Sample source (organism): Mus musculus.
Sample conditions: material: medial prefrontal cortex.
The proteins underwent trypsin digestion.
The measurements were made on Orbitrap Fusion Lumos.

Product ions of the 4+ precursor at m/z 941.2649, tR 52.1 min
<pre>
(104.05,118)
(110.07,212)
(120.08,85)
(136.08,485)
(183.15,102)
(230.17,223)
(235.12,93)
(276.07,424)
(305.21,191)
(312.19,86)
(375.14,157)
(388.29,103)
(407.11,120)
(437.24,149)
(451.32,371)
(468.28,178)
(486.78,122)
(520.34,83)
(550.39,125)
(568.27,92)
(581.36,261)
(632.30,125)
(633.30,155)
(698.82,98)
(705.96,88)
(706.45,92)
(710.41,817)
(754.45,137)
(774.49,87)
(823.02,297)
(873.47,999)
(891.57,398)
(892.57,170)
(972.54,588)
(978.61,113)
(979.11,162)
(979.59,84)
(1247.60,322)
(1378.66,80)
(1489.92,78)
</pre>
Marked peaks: 451.32 [y1], 550.39 [y2], 891.57 [y5], 705.96 [y7++], 774.49 [y8++], 823.02 [y9++], 978.61 [y12++], 468.28 [b1], 581.36 [b2], 710.41 [b3], 873.47 [b4], 972.54 [b5], 1247.60 [b7], 235.12 [internal PH], 276.07 [internal C(cam)D], 312.19 [internal PIT], 375.14 [internal VC(cam)D], 407.11 [internal C(cam)DM], 754.45 [internal PHSK(tmtpro)], 104.05 [imm M], 110.07 [imm H], 136.08 [imm Y], 305.21 [cleaved tag], 706.45 [y7++ M+1], 979.11 [y12++ M+1]
Rank 1: (tmtpro)-YIEYVC(cam)DMVAEEPITPHSK(tmtpro)PMLVK(tmtpro) - 99%
Modified residues: a TMTpro tag on the N-terminus, carbamidomethylation on C6, a TMTpro tag on K19 and a TMTpro tag on K24
Theoretical neutral mass: 3761.0064 Da
Error: +6.4 ppm
Bond coverage: 13 of 23
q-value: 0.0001
Taxon: Mus musculus
Precursor neutral mass: 3761.030 Da
Order not fixed by the main ion series: C6-D7, M8-E12, P13-T15, S18-K19, P20-L22